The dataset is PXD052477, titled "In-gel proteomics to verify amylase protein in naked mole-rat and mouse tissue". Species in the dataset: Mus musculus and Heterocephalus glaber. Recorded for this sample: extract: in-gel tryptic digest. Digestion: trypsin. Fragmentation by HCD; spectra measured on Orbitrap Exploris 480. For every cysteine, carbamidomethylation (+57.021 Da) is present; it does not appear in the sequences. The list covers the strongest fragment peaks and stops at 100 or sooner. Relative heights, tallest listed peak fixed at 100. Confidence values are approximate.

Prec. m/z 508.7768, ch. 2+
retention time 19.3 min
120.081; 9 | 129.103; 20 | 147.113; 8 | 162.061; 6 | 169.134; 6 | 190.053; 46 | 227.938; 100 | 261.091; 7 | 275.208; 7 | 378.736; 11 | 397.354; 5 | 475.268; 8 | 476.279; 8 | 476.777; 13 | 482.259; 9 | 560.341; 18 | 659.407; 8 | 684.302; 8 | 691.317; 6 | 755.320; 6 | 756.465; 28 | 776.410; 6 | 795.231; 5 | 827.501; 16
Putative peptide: (+42.01)-M(+15.99)APVGVEKK [0.99]
Precursor error: +1.8 ppm | Intensity explained: 54% | Bonds covered: 6 of 8 | Neutral mass: 1015.539 Da | Residues the ladder does not order: G5-E7
Ions assigned: 129.103 y1-H2O; 147.113 y1; 162.061 a1; 190.053 b1; 261.091 b2; 275.208 y2; 378.736 y7++; 476.777 precursor-CH4SO++; 482.259 int. PVGVE; 560.341 y5; 659.407 y6; 756.465 y7; 827.501 y8